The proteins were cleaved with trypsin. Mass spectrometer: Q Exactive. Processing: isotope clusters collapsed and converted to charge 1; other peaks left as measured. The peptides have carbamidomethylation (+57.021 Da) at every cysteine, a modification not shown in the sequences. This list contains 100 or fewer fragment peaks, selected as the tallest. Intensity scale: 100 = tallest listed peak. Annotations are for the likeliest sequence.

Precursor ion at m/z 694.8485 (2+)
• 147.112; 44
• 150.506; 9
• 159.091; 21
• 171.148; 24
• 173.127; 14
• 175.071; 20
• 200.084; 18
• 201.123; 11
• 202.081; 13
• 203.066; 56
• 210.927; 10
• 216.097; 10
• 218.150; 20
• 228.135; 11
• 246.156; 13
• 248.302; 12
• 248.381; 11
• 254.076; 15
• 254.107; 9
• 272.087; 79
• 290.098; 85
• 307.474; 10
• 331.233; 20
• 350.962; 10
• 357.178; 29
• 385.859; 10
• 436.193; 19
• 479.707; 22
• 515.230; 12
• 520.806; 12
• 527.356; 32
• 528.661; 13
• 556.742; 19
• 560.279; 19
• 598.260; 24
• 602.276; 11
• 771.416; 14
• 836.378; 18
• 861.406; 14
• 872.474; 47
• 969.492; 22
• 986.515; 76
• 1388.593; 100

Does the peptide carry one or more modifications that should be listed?
Negative.

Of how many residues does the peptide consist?
Its length is 13 residues.

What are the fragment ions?
* 147.112 = y1 +K
* 218.150 = y2 +A
* 331.233 = y3 +L
* 527.356 = y5 +PV
* 771.416 = y7 +DE
* 872.474 = y8 +T
* 986.515 = y9 +N
* 203.066 = b2 +SD
* 290.098 = b3 +S
* 201.123 = y2-NH3
* 969.492 = y9-NH3
* 272.087 = b3-H2O
* 175.071 = a2
* 216.097 = internal NT
* 228.135 = internal LN

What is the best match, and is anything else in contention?
SDSLNTDEPVLAK
Match probability: 99%
Also possible: n/a

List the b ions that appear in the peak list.
b2 and b3.